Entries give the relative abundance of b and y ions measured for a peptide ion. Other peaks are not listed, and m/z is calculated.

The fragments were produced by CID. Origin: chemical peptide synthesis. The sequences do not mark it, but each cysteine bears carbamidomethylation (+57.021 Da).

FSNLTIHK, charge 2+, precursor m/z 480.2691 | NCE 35
147.113 10 y1
235.108 28 b2
284.172 21 y2
306.197 1 y5++
349.151 22 b3
363.219 36 y6++
397.256 23 y3
406.735 56 y7++
462.235 35 b4
498.303 74 y4
563.282 6 b5
611.388 42 y5
676.366 5 b6
725.430 100 y6
812.462 31 y7
813.425 65 b7

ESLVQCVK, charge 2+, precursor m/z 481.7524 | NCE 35
147.113 6 y1
217.082 1 b2
246.181 3 y2
317.173 3 y5++
330.166 2 b3
373.715 8 y6++
406.212 40 y3
417.231 1 y7++
429.234 4 b4
534.270 100 y4
557.293 1 b5
633.339 22 y5
717.324 1 b6
746.423 6 y6
816.392 2 b7
833.455 1 y7

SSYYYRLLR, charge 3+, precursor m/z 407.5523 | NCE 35
175.071 17 b2
175.119 17 y1
201.147 2 y3++
279.198 1 y4++
288.203 4 y2
338.135 3 b3
360.729 8 y5++
401.287 12 y3
410.685 1 b6++
442.261 27 y6++
467.227 2 b7++
501.198 1 b4
523.769 100 b8++
523.793 100 y7++
557.388 1 y4
567.309 23 y8++
664.261 1 b5
820.362 1 b6

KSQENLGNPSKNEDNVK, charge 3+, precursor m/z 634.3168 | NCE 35
216.134 1 b2
237.121 1 b4++
238.129 1 y4++
246.181 1 y2
294.143 1 b5++
344.193 1 b3
350.685 1 b6++
360.224 11 y3
379.196 1 b7++
423.719 3 y7++
436.217 1 b8++
467.235 2 y8++
473.235 2 b4
475.251 5 y4
515.762 32 y9++
528.259 1 b10++
572.783 5 y10++
587.278 2 b5
592.307 1 b11++
601.294 8 y11++
604.294 4 y5
649.328 2 b12++
657.836 3 y12++
700.362 6 b6
713.850 4 b13++
714.857 11 y13++
718.337 23 y6
757.384 5 b7
771.363 22 b14++
779.379 8 y14++
828.385 11 b15++
843.408 13 y15++
846.432 8 y7
871.427 18 b8
877.919 22 b16++
886.924 100 y16++
933.464 4 y8
968.480 1 b9
1030.516 9 y9
1055.512 4 b10
1144.559 1 y10
1183.607 1 b11
1201.581 2 y11
1297.650 1 b12
1314.665 1 y12
1541.719 1 b14
1655.762 1 b15

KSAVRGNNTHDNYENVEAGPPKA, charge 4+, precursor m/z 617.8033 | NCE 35
181.452 1 b5+++
193.624 1 b4++
206.631 3 y4++
216.134 1 b2
218.150 2 y2
235.142 3 y5++
270.661 2 y6++
271.674 1 b5++
276.488 1 b8+++
287.171 1 b3
300.185 1 b6++
310.170 1 b9+++
315.203 7 y3
357.206 1 b7++
384.716 2 y8++
386.240 1 b4
394.199 3 b11+++
412.255 30 y4
414.228 3 b8++
432.213 15 b12+++
441.738 2 y9++
469.277 47 y5
486.568 12 b13+++
506.259 2 y10++
529.582 56 b14+++
533.281 12 b10++
540.314 61 y6
542.341 5 b5
547.922 2 y15+++
567.596 100 b15+++
585.936 16 y16+++
590.794 13 b11++
599.362 26 b6
600.619 53 b16+++
623.950 1 y17+++
642.957 2 y18+++
643.633 63 b17+++
644.812 6 y12++
647.816 11 b12++
669.357 68 y7
694.991 5 y19+++
702.326 3 y13++
713.405 5 b7
718.670 9 b20+++
751.693 14 y21+++
768.425 17 y8
793.869 30 b14++
821.379 1 y15++
850.890 79 b15++
878.400 1 y16++
882.468 35 y9
900.425 42 b16++
964.946 16 b17++
1000.464 1 b18++
1011.511 9 y10
1028.975 7 b19++
1174.574 2 y11
1180.582 2 b11
1288.617 1 y12
1294.625 1 b12

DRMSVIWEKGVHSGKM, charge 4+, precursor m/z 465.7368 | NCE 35
150.058 3 y1
168.091 1 y3++
187.093 2 y5+++
202.092 1 b3++
211.607 1 y4++
220.116 1 y6+++
239.123 1 y7+++
245.608 2 b4++
272.135 5 b2
278.153 1 y2
280.136 2 y5++
281.822 2 y8+++
295.142 1 b5++
324.836 1 y9+++
329.671 2 y6++
335.175 2 y3
351.684 2 b6++
358.181 3 y7++
386.862 25 y10+++
403.176 4 b3
422.207 24 y4
422.229 24 y8++
424.557 28 y11+++
434.561 2 b11+++
444.723 5 b7++
457.580 3 y12+++
480.247 8 b12+++
486.750 13 y9++
490.208 7 b4
509.245 3 b8++
509.258 3 b13+++
528.265 2 b14+++
530.271 1 y14+++
559.266 6 y5
570.963 73 b15+++
573.292 2 b9++
579.790 100 y10++
582.304 1 y15+++
589.276 62 b5
601.803 1 b10++
636.332 18 y11++
651.337 4 b11++
658.334 1 y6
702.360 24 b6
715.356 3 y7
719.867 2 b12++
729.382 1 y13++
763.383 1 b13++
791.893 1 b14++
843.451 3 y8
888.440 2 b7
972.493 1 y9
1017.482 2 b8
1145.577 1 b9
1158.572 1 y10

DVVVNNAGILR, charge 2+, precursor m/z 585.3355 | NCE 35
175.119 8 y1
215.103 26 b2
265.176 1 y5++
288.203 22 y2
314.171 52 b3
322.198 1 y6++
379.219 3 y7++
401.287 7 y3
413.239 28 b4
428.754 18 y8++
458.309 24 y4
478.288 100 y9++
527.282 17 b5
529.346 16 y5
641.325 5 b6
643.389 39 y6
712.362 13 b7
757.432 76 y7
769.384 3 b8
856.500 66 y8
882.468 8 b9
955.568 17 y9
995.552 8 b10

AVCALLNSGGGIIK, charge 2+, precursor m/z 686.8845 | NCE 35
260.197 17 y2
316.192 1 y7++
331.143 12 b3
373.214 5 y8++
373.281 5 y3
402.181 16 b4
430.302 12 y4
486.298 1 y10++
487.324 26 y5
515.265 44 b5
521.816 1 y11++
544.345 35 y6
601.832 100 y12++
628.349 75 b6
631.377 38 y7
651.366 4 y13++
742.392 14 b7
745.420 90 y8
829.424 26 b8
858.504 80 y9
886.445 8 b9
943.467 8 b10
971.588 23 y10
1000.488 11 b11
1042.625 18 y11
1113.572 36 b12
1202.656 5 y12
1226.656 49 b13

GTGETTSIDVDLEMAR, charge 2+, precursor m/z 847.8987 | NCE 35
246.156 1 y2
345.140 1 b4
377.197 7 y3
446.188 3 b5
506.239 9 y4
531.268 1 y9++
547.236 3 b6
619.323 12 y5
625.308 1 y11++
634.268 2 b7
675.832 3 y12++
734.350 54 y6
740.353 1 y13++
747.352 9 b8
768.864 3 y14++
819.388 1 y15++
833.419 18 y7
862.379 4 b9
948.445 100 y8
961.447 7 b10
1061.530 39 y9
1076.474 6 b11
1148.562 47 y10
1189.558 4 b12
1249.609 28 y11
1318.601 4 b13
1350.657 19 y12
1449.641 2 b14
1479.700 1 y13
1520.678 2 b15
1536.721 1 y14

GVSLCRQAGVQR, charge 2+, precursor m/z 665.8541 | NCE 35
244.129 25 b3
303.178 15 y2
337.176 2 b6++
357.213 10 b4
402.246 11 y3
407.736 35 y7++
459.267 63 y4
465.235 4 b9++
514.769 8 b10++
517.244 9 b5
530.305 59 y5
544.293 23 y9++
637.343 14 y11++
658.363 100 y6
673.345 22 b6
801.404 35 b7
814.464 5 y7
872.441 43 b8
929.462 17 b9
974.495 5 y8
1028.531 89 b10
1087.579 5 y9
1156.589 91 b11
1174.611 31 y10

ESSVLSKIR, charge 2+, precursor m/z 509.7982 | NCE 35
175.119 11 y1
217.082 3 b2
252.169 1 y4++
288.203 21 y2
304.114 4 b3
308.711 9 y5++
358.245 12 y6++
401.761 43 y7++
403.182 7 b4
416.298 23 y3
445.277 48 y8++
503.330 98 y4
516.266 1 b5
603.298 1 b6
616.414 100 y5
715.482 19 y6
731.393 2 b7
802.515 23 y7
844.477 8 b8
889.547 2 y8